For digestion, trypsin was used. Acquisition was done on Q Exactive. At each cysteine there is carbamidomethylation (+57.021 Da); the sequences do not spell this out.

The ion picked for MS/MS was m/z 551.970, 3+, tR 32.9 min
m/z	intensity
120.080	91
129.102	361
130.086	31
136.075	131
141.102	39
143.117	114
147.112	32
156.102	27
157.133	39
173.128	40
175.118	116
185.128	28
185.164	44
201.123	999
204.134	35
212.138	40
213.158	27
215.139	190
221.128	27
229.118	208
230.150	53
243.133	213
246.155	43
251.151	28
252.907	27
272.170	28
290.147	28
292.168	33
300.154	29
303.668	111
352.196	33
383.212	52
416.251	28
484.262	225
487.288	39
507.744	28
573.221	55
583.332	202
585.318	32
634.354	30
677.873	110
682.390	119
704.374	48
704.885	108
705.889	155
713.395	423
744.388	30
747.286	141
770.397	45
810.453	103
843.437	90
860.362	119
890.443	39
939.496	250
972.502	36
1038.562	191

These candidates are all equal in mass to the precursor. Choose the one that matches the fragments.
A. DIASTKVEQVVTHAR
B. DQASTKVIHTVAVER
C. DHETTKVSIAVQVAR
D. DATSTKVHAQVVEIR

A, sequence DIASTKVEQVVTHAR. Matched ions (b and y): 16 for A, 1 for B, 3 for C and 1 for D.

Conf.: secure
Peaks accounted for: 175.118: y1; 246.155: y2; 383.212: y3; 484.262: y4; 583.332: y5; 292.168: y5++; 682.390: y6; 810.453: y7; 939.496: y8; 1038.562: y9; 634.354: y11++; 677.873: y12++; 713.395: y13++; 229.118: b2; 300.154: b3; 972.502: b9; 201.123: a2; 157.133: IA-CO internal; 185.128: IA internal; 212.138: TK-H2O internal; 230.150: TK internal; 416.251: STKV internal